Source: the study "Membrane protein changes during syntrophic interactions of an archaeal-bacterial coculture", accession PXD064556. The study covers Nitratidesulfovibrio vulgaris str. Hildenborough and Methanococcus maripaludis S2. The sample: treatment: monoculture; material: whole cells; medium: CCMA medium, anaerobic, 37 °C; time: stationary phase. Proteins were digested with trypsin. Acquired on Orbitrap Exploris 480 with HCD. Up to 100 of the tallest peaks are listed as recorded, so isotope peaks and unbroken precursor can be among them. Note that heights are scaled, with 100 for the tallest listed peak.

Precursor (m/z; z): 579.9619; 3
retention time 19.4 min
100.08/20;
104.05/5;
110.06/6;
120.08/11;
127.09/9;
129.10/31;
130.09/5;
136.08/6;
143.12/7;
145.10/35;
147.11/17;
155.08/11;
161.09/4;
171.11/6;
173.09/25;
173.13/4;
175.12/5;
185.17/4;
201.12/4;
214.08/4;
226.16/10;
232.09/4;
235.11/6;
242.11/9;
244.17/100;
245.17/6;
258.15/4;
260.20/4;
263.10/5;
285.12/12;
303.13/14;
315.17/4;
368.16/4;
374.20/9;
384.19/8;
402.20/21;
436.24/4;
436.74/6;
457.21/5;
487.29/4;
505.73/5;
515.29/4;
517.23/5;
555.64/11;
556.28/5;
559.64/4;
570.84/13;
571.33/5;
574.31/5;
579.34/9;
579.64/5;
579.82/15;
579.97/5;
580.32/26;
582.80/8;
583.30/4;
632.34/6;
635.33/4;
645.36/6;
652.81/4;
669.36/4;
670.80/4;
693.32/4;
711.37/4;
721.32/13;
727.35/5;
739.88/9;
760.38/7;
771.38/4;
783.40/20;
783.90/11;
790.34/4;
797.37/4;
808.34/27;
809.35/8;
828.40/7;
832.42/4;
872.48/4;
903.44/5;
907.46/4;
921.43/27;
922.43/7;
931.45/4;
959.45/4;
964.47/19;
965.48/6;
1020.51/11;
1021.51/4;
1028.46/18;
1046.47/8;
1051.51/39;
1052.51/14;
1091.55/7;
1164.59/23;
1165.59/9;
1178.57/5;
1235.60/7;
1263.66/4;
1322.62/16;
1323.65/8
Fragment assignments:
mz,ion
244.17,y2
1051.51,y10
145.10,a2
129.10,y1-H2O
173.09,b2
1164.59,y11
402.20,DASK internal
783.40,y16++
964.47,y9
147.11,y1
1052.51,y10 isotope
303.13,SGSA internal
783.90,y16++ isotope
120.08,immonium F
155.08,b2-H2O
226.16,y2-H2O
242.11,b3-H2O
1165.59,y11 isotope
739.88,y15++
582.80,y11++
760.38,y7
143.12,AV-CO internal
632.34,y12++
171.11,AV internal
645.36,y6
235.11,FD-CO internal
965.48,y9 isotope
245.17,y2 isotope
263.10,FD internal
130.09,y1-NH3
556.28,y17+++
457.21,b6-H2O
315.17,GSAV internal
173.13,IS-CO internal
201.12,IS internal
907.46,y8
214.08,SGS-H2O internal
1263.66,y12
711.37,y14++
487.29,y4
583.30,y11++ isotope
232.09,SGS internal
669.36,b8-H2O
258.15,SAV internal
Peptide: ATSGSAVISGFDASKDPK (high)
Formula: C74H120N20O28
Calculated monoisotopic mass: 1736.8581 Da
Precursor error: +3.3 ppm
Share of listed intensity explained: 55%
Source protein: ABC transporter ATP binding protein family member (MMP0167, Q6M0V1)